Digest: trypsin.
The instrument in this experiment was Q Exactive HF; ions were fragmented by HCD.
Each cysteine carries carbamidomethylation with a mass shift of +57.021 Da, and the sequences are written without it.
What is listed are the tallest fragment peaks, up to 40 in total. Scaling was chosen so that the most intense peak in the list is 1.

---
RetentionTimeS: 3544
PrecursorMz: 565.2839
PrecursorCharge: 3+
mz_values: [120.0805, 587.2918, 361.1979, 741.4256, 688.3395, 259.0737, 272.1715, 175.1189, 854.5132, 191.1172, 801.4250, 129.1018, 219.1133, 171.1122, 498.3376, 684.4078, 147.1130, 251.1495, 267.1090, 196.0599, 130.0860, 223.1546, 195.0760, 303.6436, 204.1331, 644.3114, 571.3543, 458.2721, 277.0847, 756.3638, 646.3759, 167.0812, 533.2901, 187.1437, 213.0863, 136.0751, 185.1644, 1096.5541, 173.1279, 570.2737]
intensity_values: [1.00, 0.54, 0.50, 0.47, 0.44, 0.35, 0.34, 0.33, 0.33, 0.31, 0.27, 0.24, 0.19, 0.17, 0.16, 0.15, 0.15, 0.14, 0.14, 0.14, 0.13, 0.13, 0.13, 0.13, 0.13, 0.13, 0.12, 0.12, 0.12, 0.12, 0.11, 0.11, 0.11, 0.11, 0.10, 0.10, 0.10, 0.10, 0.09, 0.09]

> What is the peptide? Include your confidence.
* FAEHLSAHITPEWR | almost certain

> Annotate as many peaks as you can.
120.0805 Imm-F, 175.1189 y1, 191.1172 a2, 219.1133 b2, 223.1546 HL-CO internal, 251.1495 HL internal, 267.1090 EH internal, 361.1979 y2, 587.2918 y4, 688.3395 y5, 756.3638 b7, 801.4250 y6, 1096.5541 y9

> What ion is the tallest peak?
m/z 120.0805 is labelled Imm-F, which refers to the immonium ion of phenylalanine.

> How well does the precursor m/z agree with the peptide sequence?
Error -4.3 ppm vs. calculated m/z 565.2864.

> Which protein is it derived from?
Solute carrier family 53 member 1 (XPR1, Q9UBH6, Homo sapiens), residues 3 to 16.

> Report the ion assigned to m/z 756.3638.
The signal at m/z 756.3638 corresponds to b7, namely the first 7 residues (FAEHLSA), charge 1+.